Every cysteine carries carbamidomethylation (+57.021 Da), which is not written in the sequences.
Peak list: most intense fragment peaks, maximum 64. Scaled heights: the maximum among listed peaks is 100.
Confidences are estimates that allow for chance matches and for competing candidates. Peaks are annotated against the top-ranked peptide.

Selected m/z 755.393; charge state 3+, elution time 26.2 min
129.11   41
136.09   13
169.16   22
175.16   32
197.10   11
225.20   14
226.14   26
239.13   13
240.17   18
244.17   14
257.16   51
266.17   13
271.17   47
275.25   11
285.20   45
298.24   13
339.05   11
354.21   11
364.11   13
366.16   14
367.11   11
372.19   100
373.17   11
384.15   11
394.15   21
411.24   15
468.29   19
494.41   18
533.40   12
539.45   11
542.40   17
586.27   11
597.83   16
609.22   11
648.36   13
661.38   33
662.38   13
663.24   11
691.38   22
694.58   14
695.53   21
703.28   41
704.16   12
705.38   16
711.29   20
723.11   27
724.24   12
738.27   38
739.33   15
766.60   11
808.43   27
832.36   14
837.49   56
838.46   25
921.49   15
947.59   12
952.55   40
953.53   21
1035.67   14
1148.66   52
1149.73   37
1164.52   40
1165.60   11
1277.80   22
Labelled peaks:
175.16	y1
257.16	a2
285.20	b2
366.16	b3-H2O
384.15	b3
411.24	y3
586.27	b5
703.28	y12++
705.38	b6-H2O or b12-H2O++
766.60	y6
832.36	a7
837.49	y7
838.46	y7 isotope
952.55	y8
953.53	y8 isotope
1148.66	y10
1149.73	y10 isotope
Sequence: HFVDSHHQKPVN(deam)AIIEHVR
Chance of being right: 95%
Mods: deamidation on N12
Formula: C101H154N32O28
Monoisotopic mass: 2263.1610 Da
Matched intensity: 35%
Bond coverage: 10 of 18
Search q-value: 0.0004
Protein: Staphylococcal nuclease domain-containing protein 1 (SND1, Q7KZF4)
Protein's organism: Homo sapiens
Order not shown by the fragments: H1-F2, D4-S5, Q8-K9, P10-V11, I14-E16, H17-V18

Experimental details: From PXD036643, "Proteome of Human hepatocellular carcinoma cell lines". The sample was obtained from Homo sapiens. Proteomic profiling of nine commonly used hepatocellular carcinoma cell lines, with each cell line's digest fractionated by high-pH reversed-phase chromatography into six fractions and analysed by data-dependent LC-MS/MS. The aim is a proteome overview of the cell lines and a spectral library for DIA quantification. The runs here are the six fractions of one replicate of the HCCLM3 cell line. Sample details: run type: fraction series; strain: HCCLM3; material: cultured cells; health: hepatocellular carcinoma; medium: DMEM with 10% fetal bovine serum; extract: whole-cell lysate tryptic peptides, high-pH reversed-phase fractionated; fraction: 4. Cleavage enzyme: trypsin. Acquisition: HCD on Q Exactive HF. Fragments were measured at unit resolution, so match them within 0.5 m/z.